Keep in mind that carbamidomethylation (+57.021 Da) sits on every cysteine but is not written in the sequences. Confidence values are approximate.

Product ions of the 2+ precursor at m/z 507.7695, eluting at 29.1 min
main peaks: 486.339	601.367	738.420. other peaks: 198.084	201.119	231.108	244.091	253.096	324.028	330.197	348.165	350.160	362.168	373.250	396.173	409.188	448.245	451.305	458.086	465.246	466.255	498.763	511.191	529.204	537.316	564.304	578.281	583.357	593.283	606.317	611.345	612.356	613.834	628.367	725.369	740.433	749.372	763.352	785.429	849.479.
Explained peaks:
m/z 373.250: y3
m/z 486.339: y4
m/z 601.367: y5
m/z 738.420: y6
m/z 529.204: b4
m/z 583.357: y5-H2O
m/z 511.191: b4-H2O
m/z 498.763: precursor-H2O++
m/z 465.246: int HDLV
Peptide: EFHDLVVR (prob. 0.98)
Calculated monoisotopic mass: 1013.5294 Da
Precursor error: -4.9 ppm
Intensity explained: 53%
Protein: Multiple inositol polyphosphate phosphatase 1 (LOC113117123, A0A6P6R840)
Neutral mass: 1013.524 Da
Stretches of unproven order: E1-F2, V6-R8

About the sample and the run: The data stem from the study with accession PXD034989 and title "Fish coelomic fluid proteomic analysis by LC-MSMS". Proteolysis: trypsin. Recorded on timsTOF Pro.